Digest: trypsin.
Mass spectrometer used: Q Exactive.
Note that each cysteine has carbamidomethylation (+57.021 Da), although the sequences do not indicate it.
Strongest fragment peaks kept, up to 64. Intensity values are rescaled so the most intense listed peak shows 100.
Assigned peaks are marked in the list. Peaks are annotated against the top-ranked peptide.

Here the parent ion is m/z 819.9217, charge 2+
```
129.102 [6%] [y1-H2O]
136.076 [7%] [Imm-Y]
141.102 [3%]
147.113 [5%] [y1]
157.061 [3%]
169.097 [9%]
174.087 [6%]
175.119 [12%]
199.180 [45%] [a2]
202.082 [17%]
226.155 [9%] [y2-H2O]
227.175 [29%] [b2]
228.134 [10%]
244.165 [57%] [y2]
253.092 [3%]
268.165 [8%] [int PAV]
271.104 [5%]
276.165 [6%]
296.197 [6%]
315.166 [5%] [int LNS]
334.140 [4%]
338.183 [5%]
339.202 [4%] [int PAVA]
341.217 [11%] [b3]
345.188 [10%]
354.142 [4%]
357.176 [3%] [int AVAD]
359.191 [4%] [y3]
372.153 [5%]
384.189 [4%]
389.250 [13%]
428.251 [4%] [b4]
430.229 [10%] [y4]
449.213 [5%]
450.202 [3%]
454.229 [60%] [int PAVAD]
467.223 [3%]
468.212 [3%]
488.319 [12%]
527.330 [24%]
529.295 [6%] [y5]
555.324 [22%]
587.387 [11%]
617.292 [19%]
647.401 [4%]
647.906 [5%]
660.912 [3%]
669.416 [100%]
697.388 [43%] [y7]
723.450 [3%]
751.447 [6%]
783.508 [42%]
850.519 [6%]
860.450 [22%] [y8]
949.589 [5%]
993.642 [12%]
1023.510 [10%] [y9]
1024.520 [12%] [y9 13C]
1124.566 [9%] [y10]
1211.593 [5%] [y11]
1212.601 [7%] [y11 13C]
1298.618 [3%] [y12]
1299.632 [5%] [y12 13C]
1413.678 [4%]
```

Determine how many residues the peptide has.
It has 15 residues.

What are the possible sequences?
{"ILNSSTYYPAVADPK": "confident, 99%"}